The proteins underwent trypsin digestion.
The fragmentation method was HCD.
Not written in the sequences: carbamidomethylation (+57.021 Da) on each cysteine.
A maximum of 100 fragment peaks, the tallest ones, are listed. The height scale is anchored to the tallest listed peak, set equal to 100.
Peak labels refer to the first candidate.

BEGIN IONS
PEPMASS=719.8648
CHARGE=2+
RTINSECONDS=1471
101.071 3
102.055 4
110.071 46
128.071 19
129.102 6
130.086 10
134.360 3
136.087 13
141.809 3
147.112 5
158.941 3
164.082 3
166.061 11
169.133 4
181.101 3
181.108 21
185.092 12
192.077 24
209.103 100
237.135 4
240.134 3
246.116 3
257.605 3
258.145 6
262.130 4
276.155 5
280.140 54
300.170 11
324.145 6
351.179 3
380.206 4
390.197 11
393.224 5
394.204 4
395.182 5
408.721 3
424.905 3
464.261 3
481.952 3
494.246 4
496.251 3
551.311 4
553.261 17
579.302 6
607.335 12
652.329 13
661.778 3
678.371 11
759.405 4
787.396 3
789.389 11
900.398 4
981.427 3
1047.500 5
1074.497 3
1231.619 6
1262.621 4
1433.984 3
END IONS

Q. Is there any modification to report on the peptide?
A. Nope.

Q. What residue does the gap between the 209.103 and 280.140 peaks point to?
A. The distance between the peaks is 71.037, which fits the residue mass of alanine (A), 71.037.

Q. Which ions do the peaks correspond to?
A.
147.112 y1
276.155 y2
390.197 y3
553.261 y4
652.329 y5
789.389 y6
209.103 b2
280.140 b3
393.224 b4
464.261 b5
787.396 b7
394.204 b7²⁺
129.102 y1-H2O
130.086 y1-NH3
258.145 y2-H2O
262.130 b3-H2O
181.108 a2
759.405 a7
237.135 internal-HV
324.145 internal-WH
395.182 internal-AWH
102.055 E immonium
110.071 H immonium

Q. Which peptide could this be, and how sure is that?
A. AHALAWHVYNEK - high

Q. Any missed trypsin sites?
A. None were missed.

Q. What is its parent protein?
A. Klotho (KL, Q9UEF7), residues 706 to 717.

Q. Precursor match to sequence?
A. Calculation gives m/z 719.8649, hence an error of -0.2 ppm.

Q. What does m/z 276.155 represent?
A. The peak at m/z 276.155 belongs to y2, i.e. the last 2 residues (EK), charge 1+.